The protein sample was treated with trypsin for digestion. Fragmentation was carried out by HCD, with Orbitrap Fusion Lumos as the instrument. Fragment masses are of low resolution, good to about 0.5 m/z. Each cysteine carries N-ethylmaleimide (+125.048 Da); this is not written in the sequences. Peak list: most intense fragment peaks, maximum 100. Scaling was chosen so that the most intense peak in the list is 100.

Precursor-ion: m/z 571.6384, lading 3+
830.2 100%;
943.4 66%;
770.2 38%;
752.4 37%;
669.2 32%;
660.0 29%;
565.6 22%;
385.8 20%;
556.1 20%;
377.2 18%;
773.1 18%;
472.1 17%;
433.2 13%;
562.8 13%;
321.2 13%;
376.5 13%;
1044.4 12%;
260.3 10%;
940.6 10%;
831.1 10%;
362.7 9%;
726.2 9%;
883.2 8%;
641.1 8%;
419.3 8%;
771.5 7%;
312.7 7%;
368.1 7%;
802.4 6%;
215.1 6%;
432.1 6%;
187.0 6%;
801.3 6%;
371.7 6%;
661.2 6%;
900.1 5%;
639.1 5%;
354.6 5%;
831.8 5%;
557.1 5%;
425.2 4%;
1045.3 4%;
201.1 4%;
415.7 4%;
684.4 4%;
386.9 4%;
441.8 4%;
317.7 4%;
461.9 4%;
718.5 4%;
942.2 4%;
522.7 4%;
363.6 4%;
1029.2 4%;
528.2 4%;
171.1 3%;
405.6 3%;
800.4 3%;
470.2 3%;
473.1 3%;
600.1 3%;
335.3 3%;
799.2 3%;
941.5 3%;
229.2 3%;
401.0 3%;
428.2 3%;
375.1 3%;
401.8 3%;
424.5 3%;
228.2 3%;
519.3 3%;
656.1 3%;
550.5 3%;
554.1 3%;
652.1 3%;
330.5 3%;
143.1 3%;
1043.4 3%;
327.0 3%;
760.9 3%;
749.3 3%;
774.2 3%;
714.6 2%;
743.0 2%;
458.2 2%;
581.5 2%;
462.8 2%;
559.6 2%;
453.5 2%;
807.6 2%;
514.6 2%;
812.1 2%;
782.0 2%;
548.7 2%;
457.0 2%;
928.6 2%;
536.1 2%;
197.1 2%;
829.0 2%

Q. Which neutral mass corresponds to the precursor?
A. Multiplying (m/z − 1.00728) by 3 gives a neutral mass of 1711.893 Da.

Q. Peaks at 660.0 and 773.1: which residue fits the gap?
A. The gap comes to 113.1. The residue that fits is leucine or isoleucine (L/I), residue mass 113.1.

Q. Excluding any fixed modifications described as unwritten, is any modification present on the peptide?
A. None.

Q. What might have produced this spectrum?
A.
1. GRLDNLTIGLCGDLK | very high

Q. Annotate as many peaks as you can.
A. 260.3 = y2; 327.0 = b3; 375.1 = y3; 376.5 = b7-H2O^2; 385.8 = b7^2; 432.1 = y4; 433.2 = b8-H2O^2; 472.1 = y8^2; 556.1 = b5; 557.1 = b5 isotope; 565.6 = prec-H2O^3; 660.0 = y5; 661.2 = y5 isotope; 669.2 = b6; 770.2 = b7; 773.1 = y6; 774.2 = y6 isotope; 830.2 = y7; 831.1 = y7 isotope; 883.2 = b8; 940.6 = b9; 941.5 = b9 isotope; 943.4 = y8; 1044.4 = y9; 1045.3 = y9 isotope

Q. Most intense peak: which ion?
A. m/z 830.2 is due to y7, that is, the last 7 residues (GLCGDLK), charge 1+.

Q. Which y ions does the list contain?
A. y2, y3, y4, y5, y6, y7, y8 and y9.

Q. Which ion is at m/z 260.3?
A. That's y2 at m/z 260.3, in other words the last 2 residues (LK), charge 1+.